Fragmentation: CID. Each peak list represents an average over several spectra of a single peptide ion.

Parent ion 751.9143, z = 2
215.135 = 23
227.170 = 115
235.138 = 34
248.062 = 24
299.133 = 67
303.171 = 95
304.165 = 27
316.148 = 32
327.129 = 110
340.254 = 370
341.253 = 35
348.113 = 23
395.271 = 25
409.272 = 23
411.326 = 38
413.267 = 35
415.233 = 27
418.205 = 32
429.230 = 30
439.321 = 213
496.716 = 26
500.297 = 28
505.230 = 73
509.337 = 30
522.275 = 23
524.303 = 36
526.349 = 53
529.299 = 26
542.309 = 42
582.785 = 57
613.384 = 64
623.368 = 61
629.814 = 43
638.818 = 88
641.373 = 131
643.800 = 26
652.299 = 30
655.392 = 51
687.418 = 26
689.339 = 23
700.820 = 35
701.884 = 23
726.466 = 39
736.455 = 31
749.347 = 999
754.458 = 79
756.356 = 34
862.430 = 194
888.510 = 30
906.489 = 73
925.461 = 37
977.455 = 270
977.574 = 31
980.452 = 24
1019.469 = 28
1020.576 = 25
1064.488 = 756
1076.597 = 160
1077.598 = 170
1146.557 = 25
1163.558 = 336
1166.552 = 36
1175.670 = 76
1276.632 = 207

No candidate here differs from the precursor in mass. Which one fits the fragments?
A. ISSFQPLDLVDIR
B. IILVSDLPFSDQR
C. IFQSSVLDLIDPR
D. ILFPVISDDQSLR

B.

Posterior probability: 0.99
Annotation:
m/z 303.171: y_2
m/z 418.205: y_3
m/z 505.230: y_4
m/z 652.299: y_5
m/z 749.347: y_6
m/z 862.430: y_7
m/z 977.455: y_8
m/z 1064.488: y_9
m/z 1163.558: y_10
m/z 1276.632: y_11
m/z 638.818: y_11^2
m/z 227.170: b_2
m/z 340.254: b_3
m/z 439.321: b_4
m/z 526.349: b_5
m/z 641.373: b_6
m/z 754.458: b_7
m/z 629.814: y_11-18^2
m/z 623.368: b_6-18
m/z 736.455: b_7-18
m/z 411.326: a_4
m/z 613.384: a_6
m/z 726.466: a_7
m/z 316.148: int SDL
m/z 413.267: int ILVS
m/z 341.253: b_3+i